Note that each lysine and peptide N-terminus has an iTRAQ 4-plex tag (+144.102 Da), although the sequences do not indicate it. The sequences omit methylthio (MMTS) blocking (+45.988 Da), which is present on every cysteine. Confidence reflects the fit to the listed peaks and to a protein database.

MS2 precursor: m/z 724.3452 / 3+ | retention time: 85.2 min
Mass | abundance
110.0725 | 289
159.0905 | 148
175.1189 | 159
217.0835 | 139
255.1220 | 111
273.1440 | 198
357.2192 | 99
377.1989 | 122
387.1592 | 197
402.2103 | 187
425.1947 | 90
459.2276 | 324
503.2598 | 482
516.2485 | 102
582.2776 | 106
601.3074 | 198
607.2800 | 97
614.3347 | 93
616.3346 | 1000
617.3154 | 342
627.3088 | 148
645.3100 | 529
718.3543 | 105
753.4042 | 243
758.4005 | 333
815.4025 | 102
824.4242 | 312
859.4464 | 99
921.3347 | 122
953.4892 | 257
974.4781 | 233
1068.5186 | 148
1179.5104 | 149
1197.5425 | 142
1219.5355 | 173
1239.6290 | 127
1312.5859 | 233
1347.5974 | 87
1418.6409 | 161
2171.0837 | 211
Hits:
1. QEGWLTDEDEAHLVNDR, very strong
Mods: only the fixed ones
Molecular formula: C89[13C]3H139N26[15N]O34
Monoisotopic mass: 2170.0049 Da
Precursor error: +4.1 ppm
Backbone bonds with an ion: 13 of 16
Peaks accounted for:
- y5, 616.3346
- b4, 645.3100
- y4, 503.2598
- a4, 617.3154
- b5, 758.4005
- b3, 459.2276
- y7, 824.4242
- imm H, 110.0725
- y8, 953.4892
- y6, 753.4042
- b7, 974.4781
- y11, 1312.5859
- y3-NH3, 387.1592
- b2, 402.2103
- b11, 1418.6409
- y1, 175.1189
- y9, 1068.5186
- imm W, 159.0905
- b4-H2O, 627.3088
- y10, 1197.5425
- internal-TD, 217.0835
- y6²⁺, 377.1989
- internal-WLTD, 516.2485
- b6, 859.4464
- b10, 1347.5974

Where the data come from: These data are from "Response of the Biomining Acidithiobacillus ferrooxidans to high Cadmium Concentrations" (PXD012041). Sample source (organism): Acidithiobacillus ferrooxidans ATCC 53993. Experimental condition: strain: ATCC 53993; material: cells; itraq mix: control (114), adapted to 100 mM CdSO4 (115), 60 min shock in 75 mM CdSO4 (116). The peptides result from digestion with trypsin. Measured on TripleTOF 5600.